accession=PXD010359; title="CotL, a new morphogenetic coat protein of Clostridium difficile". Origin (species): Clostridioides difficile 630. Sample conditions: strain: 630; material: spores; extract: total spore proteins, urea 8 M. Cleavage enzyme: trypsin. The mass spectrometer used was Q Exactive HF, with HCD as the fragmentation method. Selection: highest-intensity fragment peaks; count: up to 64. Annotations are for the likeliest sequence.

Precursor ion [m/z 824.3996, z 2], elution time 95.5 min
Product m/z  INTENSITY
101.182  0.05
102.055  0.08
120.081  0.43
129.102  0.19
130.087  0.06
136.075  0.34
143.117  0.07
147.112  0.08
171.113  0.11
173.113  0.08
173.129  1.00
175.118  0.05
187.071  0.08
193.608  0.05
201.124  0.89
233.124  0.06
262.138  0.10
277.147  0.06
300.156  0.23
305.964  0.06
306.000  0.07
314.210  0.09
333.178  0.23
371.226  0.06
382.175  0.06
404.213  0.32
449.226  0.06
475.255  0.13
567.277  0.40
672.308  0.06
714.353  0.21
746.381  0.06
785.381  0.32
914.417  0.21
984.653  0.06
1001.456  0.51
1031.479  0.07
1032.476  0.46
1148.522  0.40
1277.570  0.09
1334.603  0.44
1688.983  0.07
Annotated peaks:
y1: 147.112
y2: 262.138
y3: 333.178
y4: 404.213
y5: 567.277
y6: 714.353
y7: 785.381
y8: 914.417
y9: 1001.456
y10: 1148.522
y11: 1277.570
y12: 1334.603
b2: 201.124
b3: 314.210
b4: 371.226
y1-H2O: 129.102
y1-NH3: 130.087
a2: 173.129
internal LG-CO: 143.117
internal LG: 171.113
internal GE: 187.071
internal LGE: 300.156
internal AFY: 382.175
E immonium: 102.055
F immonium: 120.081
Y immonium: 136.075
First choice: SLLGEFSEAFYAADK
Reliability: 99%
Modifications: none
Elemental formula: C76H110N16O25
Theoretical neutral mass: 1646.7828 Da
Protein match: UDP-N-acetylmuramate--L-alanine ligase (murC, Q181B7)
Precursor neutral mass: 1646.785 Da
Order taken from the database: S1-L2